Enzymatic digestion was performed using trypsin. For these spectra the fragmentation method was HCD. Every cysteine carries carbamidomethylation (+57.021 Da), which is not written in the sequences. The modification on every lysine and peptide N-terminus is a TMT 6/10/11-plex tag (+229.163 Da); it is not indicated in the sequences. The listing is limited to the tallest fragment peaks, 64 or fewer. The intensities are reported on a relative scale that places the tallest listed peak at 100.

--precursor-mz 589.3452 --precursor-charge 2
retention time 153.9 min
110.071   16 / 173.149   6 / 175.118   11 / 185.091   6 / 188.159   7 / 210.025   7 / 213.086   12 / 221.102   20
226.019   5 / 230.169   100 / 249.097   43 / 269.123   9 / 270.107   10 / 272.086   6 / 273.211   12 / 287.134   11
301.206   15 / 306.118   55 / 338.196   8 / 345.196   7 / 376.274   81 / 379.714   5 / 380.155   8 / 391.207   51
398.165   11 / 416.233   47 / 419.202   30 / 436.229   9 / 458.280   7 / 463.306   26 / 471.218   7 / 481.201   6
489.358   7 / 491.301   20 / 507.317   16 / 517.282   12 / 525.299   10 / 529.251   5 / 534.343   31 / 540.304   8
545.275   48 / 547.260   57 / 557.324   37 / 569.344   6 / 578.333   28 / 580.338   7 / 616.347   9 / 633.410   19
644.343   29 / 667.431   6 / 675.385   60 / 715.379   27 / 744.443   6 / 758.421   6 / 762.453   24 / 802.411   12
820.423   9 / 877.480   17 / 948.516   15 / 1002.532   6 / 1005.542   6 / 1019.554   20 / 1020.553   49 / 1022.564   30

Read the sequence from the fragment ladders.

Taking the precursor at m/z 589.3452 with its charge of 2+, we get a neutral mass of 1176.676 Da.

Series: y; read from: C-terminus; start: water plus a proton (19.018):
y1 376.274: +357.256 = K(+229.16)
y2 463.306: +87.032 = S
y3 534.343: +71.037 = A
y4 633.410: +99.067 = V
y5 762.453: +129.043 = E
y6 877.480: +115.027 = D
Last y -> MH+ (whole peptide): 300.20 = A with the terminal +229.16

Stepping through the b ions from the N-terminus, beginning from a proton (1.007):
b1 301.206: +300.199 = A with the terminal +229.16
b2 416.233: +115.027 = D
b3 545.275: +129.042 = E
b4 644.343: +99.068 = V
b5 715.379: +71.036 = A
b6 802.411: +87.032 = S
The last b ion falls 357.26 short of MH+ minus water, which corresponds to K(+229.16)

Assigned peptide ADEVASK, theoretical mass 1176.676 Da.

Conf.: almost certain
Peak annotations: {"whole tag": 230.169, "a1": 273.211, "b1": 301.206, "y1": 376.274, "b2": 416.233, "y2": 463.306, "a3": 517.282, "y3": 534.343, "b3": 545.275, "precursor-H2O(2+)": 580.338, "a4": 616.347, "y4": 633.410, "b4": 644.343, "b5": 715.379, "y5-H2O": 744.443, "y5": 762.453, "b6": 802.411, "y6": 877.480}